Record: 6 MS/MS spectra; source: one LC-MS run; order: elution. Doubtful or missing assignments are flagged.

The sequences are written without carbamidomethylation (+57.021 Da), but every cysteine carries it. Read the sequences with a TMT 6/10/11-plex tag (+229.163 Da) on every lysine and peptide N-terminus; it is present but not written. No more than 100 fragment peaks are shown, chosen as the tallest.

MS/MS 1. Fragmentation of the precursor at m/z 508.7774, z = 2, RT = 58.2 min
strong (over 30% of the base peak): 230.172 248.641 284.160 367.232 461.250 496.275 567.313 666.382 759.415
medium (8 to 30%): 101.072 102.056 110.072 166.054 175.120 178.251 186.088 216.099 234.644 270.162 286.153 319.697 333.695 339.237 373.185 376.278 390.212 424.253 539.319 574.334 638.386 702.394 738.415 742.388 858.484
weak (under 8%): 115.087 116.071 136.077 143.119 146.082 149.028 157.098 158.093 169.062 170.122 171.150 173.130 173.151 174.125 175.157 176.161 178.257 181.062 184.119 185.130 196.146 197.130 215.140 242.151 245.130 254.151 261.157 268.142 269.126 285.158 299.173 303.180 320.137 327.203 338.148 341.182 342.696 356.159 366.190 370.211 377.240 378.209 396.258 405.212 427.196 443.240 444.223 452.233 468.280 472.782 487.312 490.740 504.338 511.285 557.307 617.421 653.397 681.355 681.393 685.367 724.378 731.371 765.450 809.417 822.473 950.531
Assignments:
y1-CH4SO: 102.056
immonium H: 110.072
y1: 166.054
y2-CH4SO: 215.140
intact tag: 230.172
a1: 339.237
b1: 367.232
b3: 511.285
a5: 653.397
b5: 681.393
b6: 738.415
Proposed peptide: HSGGIGIM(+15.99) (prob. 50%); or something unlisted (prob. 50%)

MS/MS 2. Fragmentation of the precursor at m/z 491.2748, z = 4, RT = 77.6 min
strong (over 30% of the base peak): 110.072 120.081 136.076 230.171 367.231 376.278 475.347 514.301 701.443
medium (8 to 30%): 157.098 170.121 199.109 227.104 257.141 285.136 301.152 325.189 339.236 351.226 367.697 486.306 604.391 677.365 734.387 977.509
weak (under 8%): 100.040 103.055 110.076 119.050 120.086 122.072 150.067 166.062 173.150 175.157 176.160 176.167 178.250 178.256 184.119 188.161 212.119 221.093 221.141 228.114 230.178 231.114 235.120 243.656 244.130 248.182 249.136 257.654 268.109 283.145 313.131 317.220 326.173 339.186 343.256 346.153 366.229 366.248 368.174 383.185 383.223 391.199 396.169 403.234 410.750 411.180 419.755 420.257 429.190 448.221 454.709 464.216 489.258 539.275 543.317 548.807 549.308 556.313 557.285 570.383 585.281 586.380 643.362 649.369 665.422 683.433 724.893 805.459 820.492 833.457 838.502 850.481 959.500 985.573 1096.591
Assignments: none
Proposed peptide: unassigned

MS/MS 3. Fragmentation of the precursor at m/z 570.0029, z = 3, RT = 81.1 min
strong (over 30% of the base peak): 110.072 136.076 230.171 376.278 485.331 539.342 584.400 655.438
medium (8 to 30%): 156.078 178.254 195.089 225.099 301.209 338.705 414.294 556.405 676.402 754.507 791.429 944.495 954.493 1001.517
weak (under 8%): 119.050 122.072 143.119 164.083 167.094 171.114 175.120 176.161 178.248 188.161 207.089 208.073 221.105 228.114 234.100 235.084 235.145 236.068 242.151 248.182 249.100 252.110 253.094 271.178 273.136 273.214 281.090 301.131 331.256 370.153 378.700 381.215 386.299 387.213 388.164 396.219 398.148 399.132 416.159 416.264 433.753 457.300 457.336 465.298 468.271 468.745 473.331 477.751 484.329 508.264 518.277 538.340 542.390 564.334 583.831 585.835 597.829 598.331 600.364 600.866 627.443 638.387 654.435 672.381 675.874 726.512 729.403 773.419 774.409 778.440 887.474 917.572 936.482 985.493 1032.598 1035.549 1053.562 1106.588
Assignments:
immonium H: 110.072
immonium Y: 136.076
AV-CO internal: 143.119
AV internal: 171.114
N(+0.98)H-CO internal: 225.099
intact tag: 230.171
AVA internal: 242.151
N(+0.98)H internal: 253.094
HY-CO internal: 273.136
a1: 273.214
HY internal: 301.131
b1: 301.209
y3 2+: 338.705
y1: 376.278
a2: 386.299
y4 2+: 396.219
b2: 414.294
YN(+0.98)H internal: 416.159
a3: 457.336
y5 2+: 477.751
b3: 485.331
y2: 539.342
a4: 556.405
b4: 584.400
a5: 627.443
b5: 655.438
y3: 676.402
a6: 726.512
b6: 754.507
y4-H2O: 773.419
y4-NH3: 774.409
y4: 791.429
b7: 917.572
y5: 954.493
b8: 1032.598
y6: 1053.562
Proposed peptide: ALAVAVYN(+0.98)HYK (prob. 99%)
Calculated mass: 1706.9761 Da; Precursor error: +6.3 ppm; Bonds covered: 10 of 10

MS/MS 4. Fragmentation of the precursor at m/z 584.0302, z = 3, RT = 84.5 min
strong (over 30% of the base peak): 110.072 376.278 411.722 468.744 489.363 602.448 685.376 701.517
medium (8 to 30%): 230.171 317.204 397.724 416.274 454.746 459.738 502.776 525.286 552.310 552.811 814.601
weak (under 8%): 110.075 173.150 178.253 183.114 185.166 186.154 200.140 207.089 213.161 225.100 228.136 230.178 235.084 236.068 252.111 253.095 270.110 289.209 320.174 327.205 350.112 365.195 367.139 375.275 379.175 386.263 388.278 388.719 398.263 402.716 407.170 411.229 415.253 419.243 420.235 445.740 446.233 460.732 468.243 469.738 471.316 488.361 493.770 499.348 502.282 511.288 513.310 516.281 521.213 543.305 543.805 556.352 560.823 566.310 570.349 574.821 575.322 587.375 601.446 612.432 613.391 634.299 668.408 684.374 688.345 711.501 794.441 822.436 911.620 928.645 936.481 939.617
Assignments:
immonium H: 110.072
LV-CO internal: 185.166
NL-CO internal: 200.140
LV internal: 213.161
DH-CO internal: 225.100
NL internal: 228.136
intact tag: 230.171
HN internal: 252.111
DH internal: 253.095
PGD internal: 270.110
a1: 289.209
b1: 317.204
NLV internal: 327.205
HNL internal: 365.195
DHN internal: 367.139
y1: 376.278
a2: 388.278
b2-H2O: 398.263
b6-H2O 2+: 402.716
PGDH internal: 407.170
b6 2+: 411.722
b2: 416.274
b7-H2O 2+: 459.738
b7 2+: 468.744
y2: 489.363
b8-H2O 2+: 516.281
PGDHN internal: 521.213
b8 2+: 525.286
b9-NH3 2+: 566.310
b4: 570.349
b9 2+: 574.821
b9 2+ isotope: 575.322
y3: 602.448
PGDHNL internal: 634.299
b5: 685.376
y4: 701.517
a6: 794.441
y5: 814.601
b6: 822.436
y6-NH3: 911.620
y6: 928.645
b7: 936.481
Proposed peptide: SVPGDHNLVILK (prob. 99%)
Calculated mass: 1749.0554 Da; Precursor error: +7.6 ppm; Bonds covered: 10 of 11; Peptide ends: one end was not made by the enzyme

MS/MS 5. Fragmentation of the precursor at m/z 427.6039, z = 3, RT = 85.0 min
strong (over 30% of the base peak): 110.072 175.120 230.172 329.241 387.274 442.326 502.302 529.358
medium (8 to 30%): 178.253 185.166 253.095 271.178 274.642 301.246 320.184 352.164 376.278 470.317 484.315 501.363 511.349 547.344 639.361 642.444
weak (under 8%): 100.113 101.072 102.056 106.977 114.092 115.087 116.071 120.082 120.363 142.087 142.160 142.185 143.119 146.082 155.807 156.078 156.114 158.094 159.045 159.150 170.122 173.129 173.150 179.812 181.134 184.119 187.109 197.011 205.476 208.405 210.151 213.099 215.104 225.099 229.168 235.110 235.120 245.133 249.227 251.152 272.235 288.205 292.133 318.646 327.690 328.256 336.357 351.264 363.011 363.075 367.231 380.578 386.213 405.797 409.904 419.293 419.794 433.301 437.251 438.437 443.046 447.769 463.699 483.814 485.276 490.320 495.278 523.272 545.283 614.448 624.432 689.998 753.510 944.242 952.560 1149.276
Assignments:
immonium H: 110.072
y1-NH3: 158.094
y1: 175.120
N(+0.98)V-CO internal: 187.109
N(+0.98)V internal: 215.104
HN(+0.98)-CO internal: 225.099
intact tag: 230.172
IH internal: 251.152
HN(+0.98) internal: 253.095
y2-NH3: 271.178
y2: 288.205
a1: 301.246
y5 2+: 320.184
b1: 329.241
HN(+0.98)V internal: 352.164
y3: 387.274
b2: 442.326
b6 2+: 447.769
y4-NH3: 485.276
a3: 501.363
y4: 502.302
b3-H2O: 511.349
b3: 529.358
a4: 614.448
b4-H2O: 624.432
y5: 639.361
b4: 642.444
y8: 952.560
Proposed peptide: VLSIHN(+0.98)VIR (prob. 99%)
Calculated mass: 1279.7815 Da; Precursor error: +6.5 ppm; Bonds covered: 8 of 8

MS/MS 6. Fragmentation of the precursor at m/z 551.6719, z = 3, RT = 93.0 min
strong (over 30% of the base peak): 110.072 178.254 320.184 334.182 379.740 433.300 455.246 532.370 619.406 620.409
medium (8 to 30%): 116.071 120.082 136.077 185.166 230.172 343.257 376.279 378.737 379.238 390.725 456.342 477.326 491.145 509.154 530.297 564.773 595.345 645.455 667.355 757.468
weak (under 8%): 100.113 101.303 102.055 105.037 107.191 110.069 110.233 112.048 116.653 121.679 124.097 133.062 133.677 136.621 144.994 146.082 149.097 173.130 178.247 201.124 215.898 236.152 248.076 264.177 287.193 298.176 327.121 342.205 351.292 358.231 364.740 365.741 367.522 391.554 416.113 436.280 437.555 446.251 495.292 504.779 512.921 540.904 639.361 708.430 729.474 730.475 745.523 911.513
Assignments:
immonium E: 102.055
immonium H: 110.072
intact tag: 230.172
b1: 287.193
b4 2+: 334.182
LEV internal: 342.205
y1: 376.279
b5 2+: 390.725
y2: 433.300
b6 2+: 455.246
b7 2+: 504.779
b3: 530.297
y3: 532.370
a4: 639.361
y4: 645.455
b4: 667.355
Proposed peptide: GWGHLEVIVGK (prob. 99%)
Calculated mass: 1651.9816 Da; Precursor error: +7.4 ppm; Bonds covered: 9 of 10

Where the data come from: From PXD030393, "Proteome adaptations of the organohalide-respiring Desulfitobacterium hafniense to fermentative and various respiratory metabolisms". The analysed material came from Desulfitobacterium hafniense DCB-2. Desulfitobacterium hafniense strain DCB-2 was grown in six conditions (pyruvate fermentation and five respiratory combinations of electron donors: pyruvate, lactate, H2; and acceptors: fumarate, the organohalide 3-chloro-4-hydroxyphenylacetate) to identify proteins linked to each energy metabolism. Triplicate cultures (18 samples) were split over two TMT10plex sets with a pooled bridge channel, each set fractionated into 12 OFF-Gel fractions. enzyme=trypsin. Spectra were recorded on Orbitrap Fusion Lumos using HCD fragmentation.